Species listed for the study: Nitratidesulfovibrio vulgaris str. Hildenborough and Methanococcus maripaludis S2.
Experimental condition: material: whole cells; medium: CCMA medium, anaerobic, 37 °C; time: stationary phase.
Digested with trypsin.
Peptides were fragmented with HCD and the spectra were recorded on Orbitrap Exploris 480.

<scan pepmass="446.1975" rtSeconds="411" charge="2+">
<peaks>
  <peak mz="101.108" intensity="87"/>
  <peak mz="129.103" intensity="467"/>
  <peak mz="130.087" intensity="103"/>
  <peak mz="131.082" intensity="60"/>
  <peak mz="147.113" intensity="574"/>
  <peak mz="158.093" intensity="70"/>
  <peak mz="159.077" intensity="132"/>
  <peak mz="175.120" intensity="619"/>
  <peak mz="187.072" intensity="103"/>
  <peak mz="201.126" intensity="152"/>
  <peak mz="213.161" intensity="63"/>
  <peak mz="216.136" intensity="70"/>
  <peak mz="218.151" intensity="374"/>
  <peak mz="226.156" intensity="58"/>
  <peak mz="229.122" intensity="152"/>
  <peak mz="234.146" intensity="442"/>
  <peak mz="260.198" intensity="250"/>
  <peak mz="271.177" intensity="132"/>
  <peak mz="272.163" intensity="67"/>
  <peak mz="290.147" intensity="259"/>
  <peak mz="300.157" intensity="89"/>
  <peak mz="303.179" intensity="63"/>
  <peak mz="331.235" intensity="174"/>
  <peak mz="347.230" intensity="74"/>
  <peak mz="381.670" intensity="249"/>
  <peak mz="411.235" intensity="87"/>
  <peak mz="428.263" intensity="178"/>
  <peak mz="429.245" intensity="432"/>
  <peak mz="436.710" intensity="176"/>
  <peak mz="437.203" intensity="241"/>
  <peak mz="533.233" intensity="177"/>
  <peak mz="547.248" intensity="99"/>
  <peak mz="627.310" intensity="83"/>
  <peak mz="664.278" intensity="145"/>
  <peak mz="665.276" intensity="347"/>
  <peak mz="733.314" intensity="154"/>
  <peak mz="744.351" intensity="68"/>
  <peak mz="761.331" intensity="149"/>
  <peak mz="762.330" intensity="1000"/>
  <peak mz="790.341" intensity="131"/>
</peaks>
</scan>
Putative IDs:
* TGGEEDAGR 99%
Modifications: none
Formula: C33H54N12O17
Bonds covered: 5 of 8
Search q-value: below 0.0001
Protein match: Anthranilate synthase, component I (DVU_0465, Q72EV3)
Identified fragments: 131.082 a2, 158.093 y1-NH3, 159.077 b2, 175.120 y1, 303.179 y3, 547.248 y5, 733.314 y7, 790.341 y8